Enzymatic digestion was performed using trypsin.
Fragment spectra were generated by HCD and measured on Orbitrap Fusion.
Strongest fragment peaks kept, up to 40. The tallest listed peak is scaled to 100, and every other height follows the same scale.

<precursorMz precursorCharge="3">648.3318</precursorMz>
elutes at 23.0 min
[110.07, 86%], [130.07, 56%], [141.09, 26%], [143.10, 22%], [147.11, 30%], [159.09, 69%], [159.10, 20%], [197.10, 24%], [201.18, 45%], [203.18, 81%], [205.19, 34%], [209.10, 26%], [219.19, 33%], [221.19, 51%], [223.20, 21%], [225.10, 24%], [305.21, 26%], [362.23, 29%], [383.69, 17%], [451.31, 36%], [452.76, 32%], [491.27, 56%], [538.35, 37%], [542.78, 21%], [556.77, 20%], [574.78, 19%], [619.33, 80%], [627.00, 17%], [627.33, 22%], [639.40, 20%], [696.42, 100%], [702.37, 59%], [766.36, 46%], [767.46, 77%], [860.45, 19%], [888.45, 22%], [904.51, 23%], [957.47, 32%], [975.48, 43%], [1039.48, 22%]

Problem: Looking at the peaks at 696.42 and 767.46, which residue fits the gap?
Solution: The interval measures 71.04 and matches alanine (A), residue mass 71.04.

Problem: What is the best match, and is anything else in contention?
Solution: {"[iTRAQ8plex]-GEQM[Oxidation]WSHAGTSK[iTRAQ8plex]": "confident, 99%"}

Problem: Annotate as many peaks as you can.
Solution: 696.42 -> y4; 110.07 -> imm H; 619.33 -> b3; 767.46 -> y5; 159.09 -> imm W; 702.37 -> b4-CH4SO; 491.27 -> b2; 766.36 -> b4; 975.48 -> b6-CH4SO; 538.35 -> y2; 451.31 -> y1; 452.76 -> y6^2; 362.23 -> b1; 209.10 -> int(HA); 197.10 -> int(SH-CO); 225.10 -> int(SH); 904.51 -> y6; 627.33 -> precursor-CH4SO^3+i; 888.45 -> b5-CH4SO; 1039.48 -> b6; 639.40 -> y3; 627.00 -> precursor-CH4SO^3

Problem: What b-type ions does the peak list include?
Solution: b1, b2, b3, b4 and b6.

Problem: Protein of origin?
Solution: Titin (A0A480SN35), residues 22280 to 22291 (shared; other genes: 18).

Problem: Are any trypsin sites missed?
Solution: It has none.